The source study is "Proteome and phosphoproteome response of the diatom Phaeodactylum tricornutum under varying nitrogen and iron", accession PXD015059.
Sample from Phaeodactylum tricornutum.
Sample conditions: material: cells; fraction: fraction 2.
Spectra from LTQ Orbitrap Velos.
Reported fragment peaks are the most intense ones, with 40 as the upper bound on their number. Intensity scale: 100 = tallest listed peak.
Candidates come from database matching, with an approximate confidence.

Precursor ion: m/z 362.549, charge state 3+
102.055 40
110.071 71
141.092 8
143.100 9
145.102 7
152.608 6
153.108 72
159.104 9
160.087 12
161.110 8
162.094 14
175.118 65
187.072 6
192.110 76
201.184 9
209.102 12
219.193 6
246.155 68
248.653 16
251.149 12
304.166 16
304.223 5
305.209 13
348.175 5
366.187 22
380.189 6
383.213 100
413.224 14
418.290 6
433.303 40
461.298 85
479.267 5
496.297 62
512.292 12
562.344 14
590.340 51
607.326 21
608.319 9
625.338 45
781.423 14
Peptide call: (+304.21)-GVELHAR (99%)
Modifications: an iTRAQ 8-plex tag on the N-terminus
Calculated monoisotopic mass: 1084.6296 Da
Matched intensity: 79%
Backbone bonds with an ion: 5 of 6
Precursor neutral mass: 1084.625 Da
Stretches of unproven order: G1-V2
Assigned peaks:
175.118: y1
246.155: y2
383.213: y3
192.110: y3++
496.297: y4
248.653: y4++
625.338: y5
461.298: b2
590.340: b3
366.187: y3-NH3
479.267: y4-NH3
607.326: y5-H2O
304.166: y5-H2O++
433.303: a2
562.344: a3
209.102: int(HA)
251.149: int(LH)
380.189: int(ELH)
102.055: imm(E)
110.071: imm(H)
305.209: intact tag
608.319: y5-H2O 13C